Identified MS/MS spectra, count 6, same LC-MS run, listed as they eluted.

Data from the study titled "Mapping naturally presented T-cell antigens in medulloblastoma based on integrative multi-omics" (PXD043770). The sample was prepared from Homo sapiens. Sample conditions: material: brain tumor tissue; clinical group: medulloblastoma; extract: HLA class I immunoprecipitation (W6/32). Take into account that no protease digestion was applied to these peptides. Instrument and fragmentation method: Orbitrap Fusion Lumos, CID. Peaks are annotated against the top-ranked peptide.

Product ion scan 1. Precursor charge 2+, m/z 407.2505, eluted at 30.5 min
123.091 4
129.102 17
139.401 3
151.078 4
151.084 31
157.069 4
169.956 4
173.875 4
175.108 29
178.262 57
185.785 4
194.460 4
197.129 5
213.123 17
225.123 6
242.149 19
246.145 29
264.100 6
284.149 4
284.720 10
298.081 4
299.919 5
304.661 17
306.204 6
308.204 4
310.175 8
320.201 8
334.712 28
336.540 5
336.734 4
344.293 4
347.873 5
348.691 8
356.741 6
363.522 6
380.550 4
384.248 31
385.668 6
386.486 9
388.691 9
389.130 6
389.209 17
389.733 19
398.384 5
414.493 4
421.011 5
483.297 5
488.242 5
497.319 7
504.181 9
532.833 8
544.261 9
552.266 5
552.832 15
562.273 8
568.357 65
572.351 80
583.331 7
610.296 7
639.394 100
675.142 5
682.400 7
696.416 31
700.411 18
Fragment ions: y2 (175.11), y3 (246.15), y6 (572.35), y7 (700.41), b2 (242.15), b4 (497.32), b5 (568.36), b6 (639.39), b6^2 (320.20), b7 (696.42), b2-17 (225.12)
Best match: IQRVAAGV 0.99
Modifications: none | Calculated mass: 812.4868 Da | Order not fixed by the main ion series: R3-V4

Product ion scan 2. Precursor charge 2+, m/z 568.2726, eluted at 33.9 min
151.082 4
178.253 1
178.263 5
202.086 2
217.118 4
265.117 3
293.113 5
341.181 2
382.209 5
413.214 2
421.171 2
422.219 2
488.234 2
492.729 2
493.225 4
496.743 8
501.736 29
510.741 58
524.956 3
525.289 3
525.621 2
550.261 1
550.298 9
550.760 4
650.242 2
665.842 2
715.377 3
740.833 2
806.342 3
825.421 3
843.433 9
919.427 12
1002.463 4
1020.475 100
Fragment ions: y2 (217.12), y6 (715.38), y7 (843.43), y7^2 (422.22), b2 (293.11), b3 (421.17), b5 (650.24), b6 (806.34), b7 (919.43), b8 (1020.48), b8^2 (510.74), y7-18 (825.42), y7-18^2 (413.21), b8-18 (1002.46), b8-18^2 (501.74), a2 (265.12)
Best match: YEQNDRLTP 0.99
Modifications: none | Calculated mass: 1134.5306 Da | Taxon: Homo sapiens | Order not fixed by the main ion series: Y1-E2, N4-D5

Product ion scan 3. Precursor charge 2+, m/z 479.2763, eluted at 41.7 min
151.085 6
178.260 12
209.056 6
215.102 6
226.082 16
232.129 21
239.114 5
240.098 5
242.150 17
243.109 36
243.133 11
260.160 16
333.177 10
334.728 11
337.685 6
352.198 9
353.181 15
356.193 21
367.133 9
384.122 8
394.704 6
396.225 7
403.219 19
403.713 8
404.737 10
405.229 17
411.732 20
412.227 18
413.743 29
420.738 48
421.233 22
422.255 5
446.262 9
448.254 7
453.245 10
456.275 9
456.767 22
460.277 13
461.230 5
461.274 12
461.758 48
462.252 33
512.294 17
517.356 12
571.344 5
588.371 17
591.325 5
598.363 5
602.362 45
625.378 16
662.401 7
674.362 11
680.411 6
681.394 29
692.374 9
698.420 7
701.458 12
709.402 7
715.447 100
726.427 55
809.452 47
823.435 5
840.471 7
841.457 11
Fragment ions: y2 (232.13), y3 (333.18), y4 (446.26), y5 (602.36), y6 (715.45), y7^2 (422.26), b2 (243.11), b3 (356.19), b4 (512.29), b5 (625.38), b6 (726.43), b7 (840.47), b7^2 (420.74), y2-17 (215.10), y6-17 (698.42), y7-17^2 (413.74), b2-17 (226.08), b6-17 (709.40), b7-17 (823.44), b7-18^2 (411.73), b7-17^2 (412.23), QI internal (242.15)
Best match: NQIRLTNV 0.99
Modifications: none | Calculated mass: 956.5403 Da | Taxon: Homo sapiens | Order not fixed by the main ion series: none

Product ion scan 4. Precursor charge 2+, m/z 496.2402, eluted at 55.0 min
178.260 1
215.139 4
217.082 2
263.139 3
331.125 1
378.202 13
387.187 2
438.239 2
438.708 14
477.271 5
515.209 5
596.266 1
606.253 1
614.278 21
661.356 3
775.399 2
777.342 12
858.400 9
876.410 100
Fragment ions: y2 (215.14), y3 (378.20), y4 (477.27), y6 (661.36), y7 (775.40), b2 (217.08), b3 (331.13), b5 (515.21), b6 (614.28), b7 (777.34), b8 (876.41), b6-18 (596.27), b8-18 (858.40), VY internal (263.14)
Best match: SENPSVYVP 0.99
Modifications: none | Calculated mass: 990.4658 Da | Taxon: Homo sapiens | Order not fixed by the main ion series: S1-E2, P4-S5

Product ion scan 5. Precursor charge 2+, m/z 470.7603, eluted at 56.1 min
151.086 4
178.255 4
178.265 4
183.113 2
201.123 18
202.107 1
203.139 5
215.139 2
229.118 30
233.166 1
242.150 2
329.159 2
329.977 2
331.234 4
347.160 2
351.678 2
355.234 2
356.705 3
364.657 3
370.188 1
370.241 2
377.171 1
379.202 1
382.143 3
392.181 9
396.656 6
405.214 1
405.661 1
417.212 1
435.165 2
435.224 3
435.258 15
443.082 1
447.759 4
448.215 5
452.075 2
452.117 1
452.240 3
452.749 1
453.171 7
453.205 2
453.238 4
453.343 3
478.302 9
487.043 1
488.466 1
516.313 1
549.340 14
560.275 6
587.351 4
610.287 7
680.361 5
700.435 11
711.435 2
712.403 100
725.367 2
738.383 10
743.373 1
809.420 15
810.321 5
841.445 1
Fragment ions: y2 (203.14), y3 (331.23), y4 (478.30), y5 (549.34), y6 (712.40), y6^2 (356.71), y7 (841.45), b2 (229.12), b3 (392.18), b5 (610.29), b6 (738.38), b7 (809.42), b7^2 (405.21), a2 (201.12)
Best match: VEYAFKAI 0.99
Modifications: none | Calculated mass: 939.5066 Da | Taxon: Homo sapiens | Order not fixed by the main ion series: none

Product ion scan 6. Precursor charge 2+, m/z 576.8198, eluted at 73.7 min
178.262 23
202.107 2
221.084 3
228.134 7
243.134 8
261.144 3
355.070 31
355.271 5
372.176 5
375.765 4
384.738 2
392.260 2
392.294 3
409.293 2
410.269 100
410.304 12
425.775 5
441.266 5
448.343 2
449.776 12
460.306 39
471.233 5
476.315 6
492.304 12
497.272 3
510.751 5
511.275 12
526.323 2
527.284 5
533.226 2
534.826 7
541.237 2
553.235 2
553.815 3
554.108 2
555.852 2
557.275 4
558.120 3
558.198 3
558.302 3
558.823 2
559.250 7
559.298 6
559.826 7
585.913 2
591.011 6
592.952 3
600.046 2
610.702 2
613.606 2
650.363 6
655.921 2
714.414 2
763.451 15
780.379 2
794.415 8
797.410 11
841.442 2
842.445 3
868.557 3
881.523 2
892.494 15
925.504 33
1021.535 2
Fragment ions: y2 (261.14), y6 (797.41), y7 (925.50), y8^2 (527.28), b2 (228.13), b5 (650.36), b6 (763.45), b7 (892.49), b8 (1021.54), b8^2 (511.28), y2-18 (243.13), y3-18 (372.18)
Best match: VQKFFLEEI 0.99
Modifications: none | Calculated mass: 1151.6227 Da | Taxon: Homo sapiens | Order not fixed by the main ion series: none